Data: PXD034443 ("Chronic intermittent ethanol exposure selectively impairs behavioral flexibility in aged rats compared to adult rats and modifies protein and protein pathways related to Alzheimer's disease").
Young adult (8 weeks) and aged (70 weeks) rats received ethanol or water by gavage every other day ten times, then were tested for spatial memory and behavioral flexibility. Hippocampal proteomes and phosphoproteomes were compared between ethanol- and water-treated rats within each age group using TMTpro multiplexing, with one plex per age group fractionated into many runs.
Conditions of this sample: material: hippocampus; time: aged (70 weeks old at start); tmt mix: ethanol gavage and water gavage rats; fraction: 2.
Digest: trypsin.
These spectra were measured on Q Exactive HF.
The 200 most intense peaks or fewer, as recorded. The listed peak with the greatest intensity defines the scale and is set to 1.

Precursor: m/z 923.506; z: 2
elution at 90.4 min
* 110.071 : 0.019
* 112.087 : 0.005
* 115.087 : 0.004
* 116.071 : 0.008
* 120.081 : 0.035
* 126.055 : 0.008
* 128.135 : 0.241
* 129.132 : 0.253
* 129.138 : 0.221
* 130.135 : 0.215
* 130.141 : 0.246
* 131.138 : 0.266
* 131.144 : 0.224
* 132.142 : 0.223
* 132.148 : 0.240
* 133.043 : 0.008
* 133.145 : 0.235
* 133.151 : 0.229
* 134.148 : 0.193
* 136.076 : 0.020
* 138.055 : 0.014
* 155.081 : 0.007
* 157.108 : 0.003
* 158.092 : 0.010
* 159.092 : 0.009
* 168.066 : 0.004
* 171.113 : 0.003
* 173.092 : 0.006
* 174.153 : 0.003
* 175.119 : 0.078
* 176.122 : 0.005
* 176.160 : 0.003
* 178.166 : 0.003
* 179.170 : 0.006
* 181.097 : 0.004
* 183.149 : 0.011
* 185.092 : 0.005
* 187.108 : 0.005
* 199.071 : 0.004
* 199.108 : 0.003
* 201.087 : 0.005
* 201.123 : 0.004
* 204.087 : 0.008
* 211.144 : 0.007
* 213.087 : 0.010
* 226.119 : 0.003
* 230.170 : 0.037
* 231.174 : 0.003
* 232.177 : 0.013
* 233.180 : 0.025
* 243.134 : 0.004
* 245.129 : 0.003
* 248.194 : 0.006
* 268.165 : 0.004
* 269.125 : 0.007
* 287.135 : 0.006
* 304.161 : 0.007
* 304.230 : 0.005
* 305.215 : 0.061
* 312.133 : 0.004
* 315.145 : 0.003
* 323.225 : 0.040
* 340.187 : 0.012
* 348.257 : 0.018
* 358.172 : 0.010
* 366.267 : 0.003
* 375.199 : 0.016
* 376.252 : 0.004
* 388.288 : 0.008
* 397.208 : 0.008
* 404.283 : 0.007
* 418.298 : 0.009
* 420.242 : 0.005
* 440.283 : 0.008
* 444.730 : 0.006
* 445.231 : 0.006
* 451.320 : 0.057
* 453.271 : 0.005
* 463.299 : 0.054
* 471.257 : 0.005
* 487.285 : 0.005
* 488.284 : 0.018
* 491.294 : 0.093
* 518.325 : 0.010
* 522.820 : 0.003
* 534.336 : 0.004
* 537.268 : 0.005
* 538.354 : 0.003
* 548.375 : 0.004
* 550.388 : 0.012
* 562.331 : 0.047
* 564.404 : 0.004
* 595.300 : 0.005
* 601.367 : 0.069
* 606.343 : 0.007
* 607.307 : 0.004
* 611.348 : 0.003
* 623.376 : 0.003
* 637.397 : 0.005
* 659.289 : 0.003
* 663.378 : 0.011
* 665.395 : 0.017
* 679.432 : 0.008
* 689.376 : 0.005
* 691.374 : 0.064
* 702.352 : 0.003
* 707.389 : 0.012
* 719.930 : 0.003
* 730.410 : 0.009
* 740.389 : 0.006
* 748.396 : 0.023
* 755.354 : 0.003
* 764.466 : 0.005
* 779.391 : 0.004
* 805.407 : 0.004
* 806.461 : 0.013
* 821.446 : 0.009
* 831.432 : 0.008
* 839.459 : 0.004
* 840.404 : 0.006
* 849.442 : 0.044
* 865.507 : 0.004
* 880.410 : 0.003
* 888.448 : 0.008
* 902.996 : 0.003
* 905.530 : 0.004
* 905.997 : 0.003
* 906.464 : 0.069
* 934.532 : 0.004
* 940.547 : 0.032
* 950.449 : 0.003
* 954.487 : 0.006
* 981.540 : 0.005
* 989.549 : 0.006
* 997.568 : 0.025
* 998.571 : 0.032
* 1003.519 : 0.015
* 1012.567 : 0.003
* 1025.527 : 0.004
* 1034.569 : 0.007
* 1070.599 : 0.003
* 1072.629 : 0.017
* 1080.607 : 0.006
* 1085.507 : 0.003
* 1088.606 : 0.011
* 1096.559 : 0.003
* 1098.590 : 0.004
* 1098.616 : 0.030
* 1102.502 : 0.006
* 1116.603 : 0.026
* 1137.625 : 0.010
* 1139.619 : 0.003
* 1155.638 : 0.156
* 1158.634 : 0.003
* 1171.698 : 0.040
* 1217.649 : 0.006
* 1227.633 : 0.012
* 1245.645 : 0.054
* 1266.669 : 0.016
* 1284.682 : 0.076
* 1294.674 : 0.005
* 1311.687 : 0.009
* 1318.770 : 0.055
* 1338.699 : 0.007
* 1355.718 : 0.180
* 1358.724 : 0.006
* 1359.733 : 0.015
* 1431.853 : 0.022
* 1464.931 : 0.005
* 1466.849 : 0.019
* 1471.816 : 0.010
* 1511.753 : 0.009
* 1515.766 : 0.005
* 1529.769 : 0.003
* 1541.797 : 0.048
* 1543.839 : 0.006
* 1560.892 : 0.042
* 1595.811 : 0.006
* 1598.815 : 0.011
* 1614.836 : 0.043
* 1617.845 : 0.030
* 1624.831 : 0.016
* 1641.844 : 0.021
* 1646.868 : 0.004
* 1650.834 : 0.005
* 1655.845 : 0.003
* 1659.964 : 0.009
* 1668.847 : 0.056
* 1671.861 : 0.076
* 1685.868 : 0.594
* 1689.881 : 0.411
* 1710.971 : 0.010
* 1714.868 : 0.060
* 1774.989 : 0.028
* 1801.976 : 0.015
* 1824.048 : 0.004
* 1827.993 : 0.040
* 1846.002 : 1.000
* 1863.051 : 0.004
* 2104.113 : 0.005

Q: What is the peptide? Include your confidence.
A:
1) [+304.2071]-WAEGTGPLELLAER	99%

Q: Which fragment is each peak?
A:
- y1+, 175.12
- y2+, 304.16
- y3+, 375.20
- y4+, 488.28
- y5+, 601.37
- y6+, 730.41
- y8+, 940.55
- y9+, 997.57
- y10+, 1098.62
- y11+, 1155.64
- y12+, 1284.68
- y13+, 1355.72
- b1+, 491.29
- b2+, 562.33
- b3+, 691.37
- b4+, 748.40
- b5+, 849.44
- b6+, 906.46
- b7+, 1003.52
- b8+, 1116.60
- b9+, 1245.65
- b10+, 1358.72
- b11+, 1471.82
- y1-H2O+, 157.11
- y1-NH3+, 158.09
- y2-NH3+, 287.14
- y3-NH3+, 358.17
- y4-NH3+, 471.26
- y10-H2O+, 1080.61
- y11-H2O+, 1137.63
- y12-H2O+, 1266.67
- y13-NH3+, 1338.70
- b5-H2O+, 831.43
- b6-H2O+, 888.45
- b8-H2O+, 1098.59
- b9-H2O+, 1227.63
- a1+, 463.30
- a2+, 534.34
- a3+, 663.38
- a5+, 821.45
- a8+, 1088.61
- a9+, 1217.65
- parent+, 1846.00
- int(GPL), 268.17
- int(PLE), 340.19
- int(GPLE), 397.21
- int(PLEL), 453.27
- int(PLELLA), 637.40
- immonium R-NH3, 112.09
- immonium W, 159.09
- cleaved tag, 305.22
- reporter, 128.14
- reporter, 129.13
- reporter, 129.14
- reporter, 130.14
- reporter, 130.14
- reporter, 131.14
- reporter, 131.14
- reporter, 132.14
- reporter, 132.15
- reporter, 133.15
- reporter, 133.15
- reporter, 134.15
- y1+ M+1, 176.12